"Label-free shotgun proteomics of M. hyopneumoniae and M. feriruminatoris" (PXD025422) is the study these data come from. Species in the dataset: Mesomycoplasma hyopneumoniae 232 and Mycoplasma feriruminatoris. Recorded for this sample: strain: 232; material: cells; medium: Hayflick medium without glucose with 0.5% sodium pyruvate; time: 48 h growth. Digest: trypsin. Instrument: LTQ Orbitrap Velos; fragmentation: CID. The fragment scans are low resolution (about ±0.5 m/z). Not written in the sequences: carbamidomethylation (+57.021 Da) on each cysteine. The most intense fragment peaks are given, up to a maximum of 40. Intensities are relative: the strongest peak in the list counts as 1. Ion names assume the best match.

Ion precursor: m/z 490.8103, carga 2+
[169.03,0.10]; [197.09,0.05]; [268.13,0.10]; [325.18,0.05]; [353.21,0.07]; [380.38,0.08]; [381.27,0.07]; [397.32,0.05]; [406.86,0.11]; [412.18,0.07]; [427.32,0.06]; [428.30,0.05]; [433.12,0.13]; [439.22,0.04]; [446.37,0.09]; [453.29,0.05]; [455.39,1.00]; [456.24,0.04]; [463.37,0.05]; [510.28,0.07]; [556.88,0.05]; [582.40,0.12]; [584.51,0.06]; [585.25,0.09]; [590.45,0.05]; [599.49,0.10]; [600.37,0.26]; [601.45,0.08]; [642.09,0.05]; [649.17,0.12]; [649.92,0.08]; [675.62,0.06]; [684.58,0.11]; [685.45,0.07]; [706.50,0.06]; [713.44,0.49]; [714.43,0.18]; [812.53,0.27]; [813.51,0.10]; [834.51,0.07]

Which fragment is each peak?
600.37 = y5, 713.44 = y6, 812.53 = y7, 406.86 = y7++, 455.39 = y8++, 169.03 = b2, 268.13 = b3, 381.27 = b4, 510.28 = b5, 706.50 = b7, 834.51 = b8, 453.29 = y4-H2O, 582.40 = y5-H2O, 446.37 = y8-H2O++, 353.21 = a4, 601.45 = y5 isotope, 714.43 = y6 isotope, 813.51 = y7 isotope

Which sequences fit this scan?
APVIEPVKK
Assignment confidence: 0.99

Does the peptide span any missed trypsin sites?
1, located after K8.

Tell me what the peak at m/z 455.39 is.
Ion y8++ is the peak at m/z 455.39: the last 8 residues (PVIEPVKK), charge 2+.

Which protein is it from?
P110 membrane protein (p110, Q600G1, Mesomycoplasma hyopneumoniae), residues 325 to 333.